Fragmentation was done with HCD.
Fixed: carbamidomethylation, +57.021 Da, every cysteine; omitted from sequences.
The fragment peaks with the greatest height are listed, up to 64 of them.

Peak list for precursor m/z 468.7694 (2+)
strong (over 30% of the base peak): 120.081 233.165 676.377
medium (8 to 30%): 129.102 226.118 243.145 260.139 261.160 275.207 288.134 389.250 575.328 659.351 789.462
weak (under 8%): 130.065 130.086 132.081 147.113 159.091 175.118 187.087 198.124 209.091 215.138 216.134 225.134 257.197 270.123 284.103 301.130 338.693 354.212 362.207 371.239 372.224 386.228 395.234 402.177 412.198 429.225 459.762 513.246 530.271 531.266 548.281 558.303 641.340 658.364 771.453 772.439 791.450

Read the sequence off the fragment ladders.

The neutral mass of the precursor (m/z 468.7694, 2+) is 935.524 Da.

Beginning at water plus a proton (19.018), read the y ions from the C-terminus:
y1 147.113: +128.095 = K
y2 275.207: +128.094 = K
y3 389.250: +114.043 = N
y4 575.328: +186.078 = W
y5 676.377: +101.049 = T
y6 789.462: +113.085 = L/I
Beyond the last y ion, up to the whole peptide (MH+): 147.07 = F

b ions read from the N-terminal end; the starting point is a proton (1.007):
b2 261.160: +260.153 = possibly F + L/I (order not shown)
b3 362.207: +101.047 = T
b4 548.281: +186.074 = W
Remaining mass between the last b ion and MH+ - H2O: 370.24 = a gap, left open

matched_peptide = FITWNKK; calculated_mass = 935.523 Da. The mass differences alone cannot distinguish L from I.

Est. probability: 0.99
Explained peaks: 120.08 is imm. F, 129.10 is y1-H2O, 130.09 is y1-NH3, 147.11 is y1, 159.09 is imm. W, 215.14 is internal IT, 233.17 is a2, 243.15 is internal NK, 257.20 is y2-H2O, 260.14 is internal TW-CO, 261.16 is b2, 270.12 is internal TW-H2O, 275.21 is y2, 288.13 is internal TW, 301.13 is internal WN, 338.69 is y5 2+, 362.21 is b3, 371.24 is y3-H2O, 372.22 is y3-NH3, 386.23 is y6-H2O 2+, 389.25 is y3, 395.23 is y6 2+, 402.18 is internal TWN, 429.23 is internal WNK, 459.76 is precursor-H2O 2+, 530.27 is b4-H2O, 548.28 is b4, 558.30 is y4-NH3, 575.33 is y4, 658.36 is y5-H2O, 659.35 is y5-NH3, 676.38 is y5, 771.45 is y6-H2O, 772.44 is y6-NH3, 789.46 is y6